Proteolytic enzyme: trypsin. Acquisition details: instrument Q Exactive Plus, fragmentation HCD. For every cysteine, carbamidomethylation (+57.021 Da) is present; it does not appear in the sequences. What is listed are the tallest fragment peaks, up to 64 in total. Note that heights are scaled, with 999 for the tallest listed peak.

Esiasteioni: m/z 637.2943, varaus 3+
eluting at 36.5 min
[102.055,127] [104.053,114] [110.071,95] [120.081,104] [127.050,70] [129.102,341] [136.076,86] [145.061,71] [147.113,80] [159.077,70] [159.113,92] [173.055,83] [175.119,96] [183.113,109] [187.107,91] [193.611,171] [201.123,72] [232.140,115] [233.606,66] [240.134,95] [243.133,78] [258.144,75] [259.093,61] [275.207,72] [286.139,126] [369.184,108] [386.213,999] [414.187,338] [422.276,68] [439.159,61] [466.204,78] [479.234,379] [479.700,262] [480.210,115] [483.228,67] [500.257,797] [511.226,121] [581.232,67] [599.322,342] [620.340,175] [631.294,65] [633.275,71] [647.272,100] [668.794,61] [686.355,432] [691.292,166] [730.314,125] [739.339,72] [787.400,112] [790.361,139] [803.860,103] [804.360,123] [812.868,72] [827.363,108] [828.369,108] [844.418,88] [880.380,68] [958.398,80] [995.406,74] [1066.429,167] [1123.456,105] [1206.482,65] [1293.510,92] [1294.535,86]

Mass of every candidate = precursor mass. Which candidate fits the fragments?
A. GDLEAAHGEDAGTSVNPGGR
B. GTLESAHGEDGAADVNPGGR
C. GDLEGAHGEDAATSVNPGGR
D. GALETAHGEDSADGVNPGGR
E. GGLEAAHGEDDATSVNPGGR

A: GDLEAAHGEDAGTSVNPGGR. Matches (b and y ions) = 16 for A, 7 for B, 12 for C, 7 for D and 9 for E.

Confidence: 99%
Annotation: 175.119: y1 +R, 232.140: y2 +G, 386.213: y4 +PG, 193.611: y4++, 500.257: y5 +N, 599.322: y6 +V, 686.355: y7 +S, 787.400: y8 +T, 844.418: y9 +G, 812.868: y17++, 173.055: b2 +GD, 286.139: b3 +L, 880.380: b9, 995.406: b10 +D, 1066.429: b11 +A, 1123.456: b12 +G, 369.184: y4-NH3, 483.228: y5-NH3, 668.794: y14-NH3++, 739.339: y16-H2O++, 803.860: y17-H2O++, 804.360: y17-NH3++, 647.272: b14-H2O++, 145.061: a2, 258.144: a3, 631.294: precursor-H2O+++, 159.077: internal GT, 159.113: internal SV-CO, 187.107: internal SV, 243.133: internal LE, 439.159: internal HGED, 102.055: imm. E, 110.071: imm. H